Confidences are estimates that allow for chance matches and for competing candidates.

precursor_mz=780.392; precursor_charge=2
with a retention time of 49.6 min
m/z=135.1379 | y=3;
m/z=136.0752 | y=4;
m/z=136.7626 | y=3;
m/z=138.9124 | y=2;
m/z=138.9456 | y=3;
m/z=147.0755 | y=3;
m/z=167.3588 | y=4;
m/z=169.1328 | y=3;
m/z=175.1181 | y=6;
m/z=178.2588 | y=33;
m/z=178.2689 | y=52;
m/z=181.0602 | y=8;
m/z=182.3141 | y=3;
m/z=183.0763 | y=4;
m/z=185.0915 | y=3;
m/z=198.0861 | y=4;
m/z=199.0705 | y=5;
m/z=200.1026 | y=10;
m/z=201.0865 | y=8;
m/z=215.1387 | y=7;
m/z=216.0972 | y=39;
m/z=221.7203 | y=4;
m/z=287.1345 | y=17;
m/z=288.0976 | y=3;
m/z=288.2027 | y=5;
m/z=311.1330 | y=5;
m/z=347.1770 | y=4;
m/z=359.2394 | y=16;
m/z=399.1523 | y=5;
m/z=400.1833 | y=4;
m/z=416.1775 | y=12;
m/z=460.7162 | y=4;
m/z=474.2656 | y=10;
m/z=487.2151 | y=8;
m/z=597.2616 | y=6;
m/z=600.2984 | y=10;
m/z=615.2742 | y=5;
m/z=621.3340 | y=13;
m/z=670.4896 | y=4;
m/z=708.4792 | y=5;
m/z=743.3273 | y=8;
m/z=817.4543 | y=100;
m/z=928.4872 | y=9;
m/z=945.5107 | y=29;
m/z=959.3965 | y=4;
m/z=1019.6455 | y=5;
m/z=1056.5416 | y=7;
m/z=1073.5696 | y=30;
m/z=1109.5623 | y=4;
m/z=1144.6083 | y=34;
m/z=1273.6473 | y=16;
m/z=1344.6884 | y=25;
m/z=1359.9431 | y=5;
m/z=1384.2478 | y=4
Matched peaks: 175.1181: y1, 288.2027: y2, 359.2394: y3, 474.2656: y4, 621.3340: y5, 817.4543: y7, 945.5107: y8, 1073.5696: y9, 1144.6083: y10, 1273.6473: y11, 1344.6884: y12, 216.0972: b2, 287.1345: b3, 416.1775: b4, 487.2151: b5, 615.2742: b6, 743.3273: b7, 928.4872: y8-NH3, 1056.5416: y9-NH3, 198.0861: b2-H2O, 199.0705: b2-NH3, 399.1523: b4-NH3, 597.2616: b6-H2O, 183.0763: int. AE-H2O, 200.1026: int. QA, 201.0865: int. AE, 400.1833: int. QAEA
Candidate peptides:
1) SQAEAQQPVFDALR [99%]
Formula: C67H106N20O23; Monoisotopic mass: 1558.7740 Da; Matched intensity: 69%; Bond coverage: 11 of 13; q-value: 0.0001; Protein match: Plectin (PLEC, A0A8I5N612); Residues: 1256-1269; Residues whose order the peaks leave open: S1-Q2, P8-V9

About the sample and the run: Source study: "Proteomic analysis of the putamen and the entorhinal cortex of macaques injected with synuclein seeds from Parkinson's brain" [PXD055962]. Recorded for this sample: organism: Papio (baboon). The protease used was trypsin. Instrument = Orbitrap Fusion Lumos; fragmentation = HCD.